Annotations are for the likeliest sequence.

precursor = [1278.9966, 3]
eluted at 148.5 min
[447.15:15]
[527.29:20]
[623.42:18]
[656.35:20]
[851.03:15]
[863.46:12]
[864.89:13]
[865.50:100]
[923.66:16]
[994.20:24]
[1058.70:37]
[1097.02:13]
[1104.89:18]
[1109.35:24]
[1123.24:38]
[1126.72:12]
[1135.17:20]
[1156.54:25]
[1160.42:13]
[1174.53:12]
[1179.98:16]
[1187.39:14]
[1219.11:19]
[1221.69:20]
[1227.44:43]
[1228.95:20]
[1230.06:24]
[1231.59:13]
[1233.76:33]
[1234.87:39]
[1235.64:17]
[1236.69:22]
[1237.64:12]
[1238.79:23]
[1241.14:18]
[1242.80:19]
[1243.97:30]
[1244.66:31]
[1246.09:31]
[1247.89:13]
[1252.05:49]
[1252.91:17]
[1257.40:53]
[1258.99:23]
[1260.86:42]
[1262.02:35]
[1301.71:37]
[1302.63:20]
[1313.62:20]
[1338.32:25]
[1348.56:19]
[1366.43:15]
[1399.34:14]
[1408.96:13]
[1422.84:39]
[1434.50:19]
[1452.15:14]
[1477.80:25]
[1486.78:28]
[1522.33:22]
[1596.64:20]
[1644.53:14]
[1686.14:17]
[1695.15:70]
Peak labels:
447.15,y2
863.46,y6
994.20,b13++
1058.70,b14++
1104.89,y8
1123.24,b15++
1156.54,b8
1179.98,b16++
1233.76,y9
1301.71,b18++
1348.56,y10
1366.43,b19++
1422.84,b20++
1477.80,y11
1486.78,b21++
1522.33,b22++
1686.14,b25-H2O++
1695.15,b25++
Sequence: (+229.16)-ALEQQVEEMK(+229.16)TQLEELEDELQATEDAK(+229.16), 99%
Monoisotopic mass: 3833.9701 Da | Bond coverage: 12 of 26 | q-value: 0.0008 | From protein: Myosin-9 (MYH9, P35579) | Location: 1529-1555 | Organism: Homo sapiens | Measured neutral mass: 3833.968 Da | Stretches of unproven order: A1-E8, M9-L13, T23-D25, A26-K27

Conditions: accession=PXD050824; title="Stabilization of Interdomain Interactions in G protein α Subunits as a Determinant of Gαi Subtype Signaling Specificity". Sample organism: Homo sapiens. Enzyme used for proteolysis: trypsin. Peptides were fragmented with CID and the spectra were recorded on Orbitrap Fusion. The fragment scans are low resolution (about ±0.5 m/z).